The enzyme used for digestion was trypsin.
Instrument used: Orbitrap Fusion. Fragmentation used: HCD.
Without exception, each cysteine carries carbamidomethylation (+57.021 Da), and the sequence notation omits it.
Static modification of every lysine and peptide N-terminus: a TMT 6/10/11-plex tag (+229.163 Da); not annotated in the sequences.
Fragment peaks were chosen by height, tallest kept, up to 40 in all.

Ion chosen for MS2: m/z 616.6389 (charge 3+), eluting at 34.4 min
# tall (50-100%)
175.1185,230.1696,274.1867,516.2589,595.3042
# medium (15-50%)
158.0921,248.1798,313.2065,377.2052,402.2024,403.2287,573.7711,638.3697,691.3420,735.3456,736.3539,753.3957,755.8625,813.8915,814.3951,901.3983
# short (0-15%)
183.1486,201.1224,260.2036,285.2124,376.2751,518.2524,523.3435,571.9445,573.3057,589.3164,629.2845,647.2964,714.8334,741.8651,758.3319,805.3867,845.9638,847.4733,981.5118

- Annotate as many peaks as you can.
  y1 +R 175.1185
y2 +V 274.1867
y3 +E 403.2287
y4 +D 518.2524
y5 +E 647.2964
y6++ +R 402.2024
y8++ +LD 516.2589
y9++ +D 573.7711
y12++ +PLD 736.3539
b1 +M(ox) 377.2052
y1-NH3 158.0921
y5-H2O 629.2845
y7-NH3 901.3983
b3-CH4SO 523.3435
b4-CH4SO 638.3697
b5-CH4SO 753.3957
b7-CH4SO 981.5118
b10-NH3++ 714.8334
parent-CH4SO+++ 595.3042
intact tag 230.1696

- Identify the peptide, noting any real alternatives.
  M(ox)PLDDLDREDEVR, almost certain

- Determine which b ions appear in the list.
  b1.